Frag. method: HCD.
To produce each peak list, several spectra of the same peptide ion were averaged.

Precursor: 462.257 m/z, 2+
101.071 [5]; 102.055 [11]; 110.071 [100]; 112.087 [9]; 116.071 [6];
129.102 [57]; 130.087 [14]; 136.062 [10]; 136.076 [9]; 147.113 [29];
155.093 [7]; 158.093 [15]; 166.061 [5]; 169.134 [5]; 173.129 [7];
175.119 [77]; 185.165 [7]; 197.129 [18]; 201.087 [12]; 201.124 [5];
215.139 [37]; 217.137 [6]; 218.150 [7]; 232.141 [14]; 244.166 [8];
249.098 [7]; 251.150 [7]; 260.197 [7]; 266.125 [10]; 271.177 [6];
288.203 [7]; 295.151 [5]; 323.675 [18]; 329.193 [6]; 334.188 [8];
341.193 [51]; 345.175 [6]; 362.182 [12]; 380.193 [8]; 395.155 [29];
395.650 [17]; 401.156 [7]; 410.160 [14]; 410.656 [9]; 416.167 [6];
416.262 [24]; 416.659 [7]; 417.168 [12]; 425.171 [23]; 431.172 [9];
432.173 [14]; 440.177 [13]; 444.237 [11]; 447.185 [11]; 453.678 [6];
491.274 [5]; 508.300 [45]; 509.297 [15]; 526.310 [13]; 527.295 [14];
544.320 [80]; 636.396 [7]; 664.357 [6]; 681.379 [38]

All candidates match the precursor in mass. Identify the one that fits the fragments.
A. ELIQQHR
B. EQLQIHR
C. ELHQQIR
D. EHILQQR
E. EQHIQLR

Answer: C
Match counts for b and y ions: 3 for A, 1 for B, 7 for C, 4 for D and 4 for E.

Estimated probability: 0.99
Assigned peaks:
175.12	y_1
288.20	y_2
416.26	y_3
544.32	y_4
681.38	y_5
341.19	y_5²⁺
380.19	b_3
158.09	y_1-NH3
271.18	y_2-NH3
526.31	y_4-H2O
527.30	y_4-NH3
664.36	y_5-NH3
362.18	b_3-H2O
102.06	a_1
215.14	a_2
251.15	int(LH)
266.13	int(HQ)
101.07	imm. Q
110.07	imm. H
112.09	imm. R-NH3